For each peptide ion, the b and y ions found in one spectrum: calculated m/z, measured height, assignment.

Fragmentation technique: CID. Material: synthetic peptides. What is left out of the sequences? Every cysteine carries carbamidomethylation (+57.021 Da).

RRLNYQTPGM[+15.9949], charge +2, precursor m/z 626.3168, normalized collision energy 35
• 223.075 (Intensität 73) y2
• 313.210 (Intensität 174) b2
• 320.127 (Intensität 668) y3
• 352.204 (Intensität 60) b5^2+
• 416.233 (Intensität 122) b6^2+
• 421.175 (Intensität 228) y4
• 426.294 (Intensität 95) b3
• 466.757 (Intensität 604) b7^2+
• 515.283 (Intensität 41) b8^2+
• 540.336 (Intensität 176) b4
• 543.794 (Intensität 999) b9^2+
• 548.266 (Intensität 60) y9^2+
• 549.234 (Intensität 77) y5
• 703.400 (Intensität 63) b5
• 712.297 (Intensität 41) y6
• 826.340 (Intensität 25) y7
• 831.458 (Intensität 92) b6
• 932.506 (Intensität 55) b7
• 939.424 (Intensität 41) y8
• 1086.580 (Intensität 60) b9
• 1095.525 (Intensität 33) y9

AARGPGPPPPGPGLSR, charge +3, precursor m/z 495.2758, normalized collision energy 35
• 143.081 (Intensität 1) b2
• 175.119 (Intensität 2) y1
• 188.121 (Intensität 1) y3^2+
• 227.132 (Intensität 5) b5^2+
• 255.643 (Intensität 1) b6^2+
• 262.151 (Intensität 5) y2
• 265.158 (Intensität 22) y5^2+
• 293.669 (Intensität 1) y6^2+
• 299.183 (Intensität 12) b3
• 304.169 (Intensität 260) b7^2+
• 342.195 (Intensität 12) y7^2+
• 352.696 (Intensität 999) b8^2+
• 356.204 (Intensität 6) b4
• 375.235 (Intensität 5) y3
• 390.722 (Intensität 140) y8^2+
• 401.222 (Intensität 688) b9^2+
• 432.257 (Intensität 10) y4
• 439.248 (Intensität 389) y9^2+
• 449.748 (Intensität 58) b10^2+
• 453.257 (Intensität 13) b5
• 478.259 (Intensität 83) b11^2+
• 487.775 (Intensität 120) y10^2+
• 510.278 (Intensität 128) b6
• 516.285 (Intensität 3) y11^2+
• 526.785 (Intensität 7) b12^2+
• 529.309 (Intensität 54) y5
• 564.812 (Intensität 12) y12^2+
• 586.331 (Intensität 40) y6
• 593.322 (Intensität 18) y13^2+
• 607.331 (Intensität 187) b7
• 611.838 (Intensität 12) b14^2+
• 655.354 (Intensität 3) b15^2+
• 671.373 (Intensität 22) y14^2+
• 683.383 (Intensität 511) y7
• 704.384 (Intensität 53) b8
• 706.891 (Intensität 5) y15^2+
• 780.436 (Intensität 409) y8
• 801.437 (Intensität 4) b9
• 877.489 (Intensität 100) y9
• 898.489 (Intensität 1) b10
• 955.511 (Intensität 13) b11
• 1031.563 (Intensität 1) y11

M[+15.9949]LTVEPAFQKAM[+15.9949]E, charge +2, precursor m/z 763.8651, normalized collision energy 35
• 261.127 (Intensität 91) b2
• 295.096 (Intensität 49) y2
• 362.174 (Intensität 60) b3
• 366.133 (Intensität 30) y3
• 385.181 (Intensität 4) y6^2+
• 461.243 (Intensität 51) b4
• 469.226 (Intensität 25) y8^2+
• 494.228 (Intensität 125) y4
• 533.747 (Intensität 13) y9^2+
• 581.302 (Intensität 9) b10^2+
• 583.282 (Intensität 10) y10^2+
• 590.285 (Intensität 358) b5
• 616.821 (Intensität 50) b11^2+
• 622.286 (Intensität 139) y5
• 633.805 (Intensität 67) y11^2+
• 687.338 (Intensität 19) b6
• 690.339 (Intensität 360) b12^2+
• 690.347 (Intensität 360) y12^2+
• 758.375 (Intensität 1) b7
• 769.355 (Intensität 5) y6
• 840.392 (Intensität 27) y7
• 905.444 (Intensität 96) b8
• 937.445 (Intensität 999) y8
• 1033.502 (Intensität 88) b9
• 1066.487 (Intensität 304) y9
• 1161.597 (Intensität 52) b10
• 1165.556 (Intensität 140) y10
• 1232.634 (Intensität 119) b11
• 1266.604 (Intensität 115) y11
• 1379.670 (Intensität 5) b12
• 1379.688 (Intensität 5) y12

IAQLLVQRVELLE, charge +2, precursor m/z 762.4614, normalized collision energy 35
• 261.145 (Intensität 50) y2
• 313.187 (Intensität 12) b3
• 374.229 (Intensität 39) y3
• 426.271 (Intensität 13) b4
• 461.795 (Intensität 17) b8^2+
• 493.287 (Intensität 1) y8^2+
• 503.271 (Intensität 42) y4
• 511.329 (Intensität 35) b9^2+
• 539.355 (Intensität 30) b5
• 575.851 (Intensität 308) b10^2+
• 602.340 (Intensität 16) y5
• 632.393 (Intensität 999) b11^2+
• 638.424 (Intensität 38) b6
• 670.401 (Intensität 9) y11^2+
• 688.935 (Intensität 612) b12^2+
• 758.441 (Intensität 1) y6
• 766.482 (Intensität 6) b7
• 886.499 (Intensität 50) y7
• 922.583 (Intensität 49) b8
• 985.568 (Intensität 59) y8
• 1021.652 (Intensität 134) b9
• 1098.652 (Intensität 17) y9
• 1150.694 (Intensität 217) b10
• 1211.736 (Intensität 8) y10
• 1263.778 (Intensität 213) b11
• 1339.794 (Intensität 1) y11
• 1376.862 (Intensität 5) b12
• 1410.832 (Intensität 1) y12

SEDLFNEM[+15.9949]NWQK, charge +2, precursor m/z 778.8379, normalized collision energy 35
• 217.082 (Intensität 2) b2
• 275.171 (Intensität 75) y2
• 332.109 (Intensität 254) b3
• 426.189 (Intensität 7) y6^2+
• 445.193 (Intensität 150) b4
• 461.251 (Intensität 148) y3
• 483.211 (Intensität 14) y7^2+
• 556.745 (Intensität 73) y8^2+
• 575.294 (Intensität 273) y4
• 592.261 (Intensität 249) b5
• 613.287 (Intensität 120) y9^2+
• 670.801 (Intensität 285) y10^2+
• 706.304 (Intensität 198) b6
• 722.329 (Intensität 350) y5
• 735.322 (Intensität 38) y11^2+
• 835.347 (Intensität 113) b7
• 851.372 (Intensität 334) y6
• 965.415 (Intensität 999) y7
• 982.382 (Intensität 83) b8
• 1096.425 (Intensität 108) b9
• 1112.483 (Intensität 657) y8
• 1225.567 (Intensität 103) y9
• 1282.505 (Intensität 125) b10
• 1340.594 (Intensität 71) y10
• 1410.563 (Intensität 192) b11

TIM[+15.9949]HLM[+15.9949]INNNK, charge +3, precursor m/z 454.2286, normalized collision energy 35
• 131.081 (Intensität 1) y2^2+
• 147.113 (Intensität 7) y1
• 188.103 (Intensität 15) y3^2+
• 215.139 (Intensität 77) b2
• 245.124 (Intensität 6) y4^2+
• 250.120 (Intensität 2) b4^2+
• 261.156 (Intensität 7) y2
• 301.666 (Intensität 7) y5^2+
• 306.662 (Intensität 6) b5^2+
• 362.174 (Intensität 15) b3
• 375.184 (Intensität 25) y6^2+
• 375.199 (Intensität 25) y3
• 380.180 (Intensität 22) b6^2+
• 431.726 (Intensität 116) y7^2+
• 489.242 (Intensität 41) y4
• 493.744 (Intensität 12) b8^2+
• 499.233 (Intensität 18) b4
• 500.256 (Intensität 65) y8^2+
• 573.773 (Intensität 999) y9^2+
• 602.326 (Intensität 47) y5
• 607.786 (Intensität 21) b10^2+
• 612.317 (Intensität 11) b5
• 630.315 (Intensität 193) y10^2+
• 749.361 (Intensität 16) y6
• 759.353 (Intensität 11) b6
• 862.445 (Intensität 14) y7
• 872.437 (Intensität 2) b7
• 986.480 (Intensität 2) b8
• 999.504 (Intensität 2) y8
• 1100.523 (Intensität 1) b9

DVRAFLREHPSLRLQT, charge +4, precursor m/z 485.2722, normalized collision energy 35
• 186.106 (Intensität 1) b3^2+
• 215.103 (Intensität 7) b2
• 221.624 (Intensität 1) b4^2+
• 248.124 (Intensität 2) y2
• 259.158 (Intensität 1) y4^2+
• 295.158 (Intensität 1) b5^2+
• 317.851 (Intensität 1) y8^3+
• 351.700 (Intensität 2) b6^2+
• 359.216 (Intensität 2) y6^2+
• 360.865 (Intensität 4) y9^3+
• 361.208 (Intensität 5) y3
• 371.204 (Intensität 7) b3
• 375.537 (Intensität 48) b9^3+
• 407.888 (Intensität 999) b10^3+
• 429.751 (Intensität 20) b7^2+
• 436.898 (Intensität 45) b11^3+
• 442.241 (Intensität 6) b4
• 450.593 (Intensität 6) y11^3+
• 476.272 (Intensität 82) y8^2+
• 494.272 (Intensität 59) b8^2+
• 517.309 (Intensität 29) y4
• 523.295 (Intensität 9) y13^3+
• 540.793 (Intensität 39) y9^2+
• 575.329 (Intensität 6) y14^3+
• 589.309 (Intensität 6) b5
• 611.328 (Intensität 7) b10^2+
• 618.844 (Intensität 8) y10^2+
• 630.393 (Intensität 103) y5
• 675.386 (Intensität 3) y11^2+
• 702.393 (Intensität 5) b6
• 711.386 (Intensität 5) b12^2+
• 717.425 (Intensität 87) y6
• 784.439 (Intensität 1) y13^2+
• 789.437 (Intensität 1) b13^2+
• 814.478 (Intensität 21) y7
• 858.494 (Intensität 1) b7
• 862.489 (Intensität 1) y14^2+
• 912.024 (Intensität 1) y15^2+
• 951.537 (Intensität 1) y8
• 987.537 (Intensität 3) b8
• 1124.596 (Intensität 1) b9

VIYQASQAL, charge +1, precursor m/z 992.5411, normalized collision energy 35
• 331.198 (Intensität 4) y3
• 376.223 (Intensität 5) b3
• 418.230 (Intensität 3) y4
• 489.267 (Intensität 22) y5
• 504.282 (Intensität 39) b4
• 575.319 (Intensität 152) b5
• 617.325 (Intensität 65) y6
• 662.351 (Intensität 82) b6
• 780.389 (Intensität 131) y7
• 790.409 (Intensität 366) b7
• 861.446 (Intensität 999) b8
• 893.473 (Intensität 1) y8

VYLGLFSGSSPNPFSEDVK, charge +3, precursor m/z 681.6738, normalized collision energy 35
• 246.181 (Intensität 59) y2
• 263.139 (Intensität 188) b2
• 289.145 (Intensität 9) y5^2+
• 361.208 (Intensität 29) y3
• 362.679 (Intensität 15) y6^2+
• 376.223 (Intensität 73) b3
• 411.206 (Intensität 209) y7^2+
• 433.245 (Intensität 51) b4
• 468.227 (Intensität 51) y8^2+
• 490.251 (Intensität 35) y4
• 516.753 (Intensität 202) y9^2+
• 546.329 (Intensität 215) b5
• 577.283 (Intensität 118) y5
• 632.296 (Intensität 102) y12^2+
• 675.812 (Intensität 5) y13^2+
• 693.397 (Intensität 129) b6
• 724.351 (Intensität 46) y6
• 749.346 (Intensität 221) y14^2+
• 780.429 (Intensität 65) b7
• 805.888 (Intensität 137) y15^2+
• 821.404 (Intensität 280) y7
• 834.399 (Intensität 342) y16^2+
• 837.451 (Intensität 96) b8
• 890.941 (Intensität 999) y17^2+
• 924.483 (Intensität 16) b9
• 935.447 (Intensität 81) y8
• 972.473 (Intensität 83) y18^2+
• 1011.515 (Intensität 26) b10
• 1032.500 (Intensität 43) y9
• 1108.567 (Intensität 13) b11
• 1119.532 (Intensität 22) y10
• 1206.564 (Intensität 10) y11
• 1222.610 (Intensität 21) b12
• 1350.617 (Intensität 7) y13